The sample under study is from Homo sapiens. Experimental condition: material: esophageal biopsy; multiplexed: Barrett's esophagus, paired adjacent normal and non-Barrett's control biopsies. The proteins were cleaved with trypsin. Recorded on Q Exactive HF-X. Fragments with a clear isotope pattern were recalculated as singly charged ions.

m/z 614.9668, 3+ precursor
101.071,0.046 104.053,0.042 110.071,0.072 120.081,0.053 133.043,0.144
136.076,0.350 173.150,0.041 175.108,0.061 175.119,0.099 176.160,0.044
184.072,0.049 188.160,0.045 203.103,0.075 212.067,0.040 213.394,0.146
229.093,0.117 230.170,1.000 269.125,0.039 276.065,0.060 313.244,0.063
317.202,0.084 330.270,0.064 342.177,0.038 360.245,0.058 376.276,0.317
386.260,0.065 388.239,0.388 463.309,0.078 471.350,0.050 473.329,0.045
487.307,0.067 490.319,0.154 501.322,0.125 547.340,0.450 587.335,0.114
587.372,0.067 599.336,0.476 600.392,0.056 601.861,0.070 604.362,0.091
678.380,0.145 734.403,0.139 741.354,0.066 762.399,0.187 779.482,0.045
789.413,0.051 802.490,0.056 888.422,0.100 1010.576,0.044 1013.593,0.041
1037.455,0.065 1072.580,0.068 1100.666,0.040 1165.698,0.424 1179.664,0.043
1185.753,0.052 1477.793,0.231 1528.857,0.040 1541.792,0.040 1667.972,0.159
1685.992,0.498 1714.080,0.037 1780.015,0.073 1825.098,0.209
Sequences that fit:
1. (tmt)-SAPNYC(cam)DQMGNK(tmt), 99%
Modifications: a TMT 6/10/11-plex tag on the N-terminus, carbamidomethylation on C6 and a TMT 6/10/11-plex tag on K12
Molecular formula: C71[13C]8H125N19[15N]2O25S2
Theoretical neutral mass: 1841.8806 Da
Precursor mass error: -1.1 ppm
Backbone bonds with an ion: 9 of 11
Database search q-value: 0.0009
Protein: Serine/threonine-protein phosphatase 5 (PPP5C, P53041)
Residues: 447-458
Neutral mass: 1841.879 Da
Residues the ladder does not order: P3-N4, C6-D7
Fragment matches:
230.170: cleaved tag
599.336: b4
547.340: y3
388.239: b2
136.076: imm. Y
376.276: y1
762.399: b5
490.319: y2
678.380: y4
133.043: imm. C(cam)
734.403: a5
317.202: b1
1037.455: b7
360.245: a2
789.413: y5-NH3
101.071: imm. Q
104.053: imm. M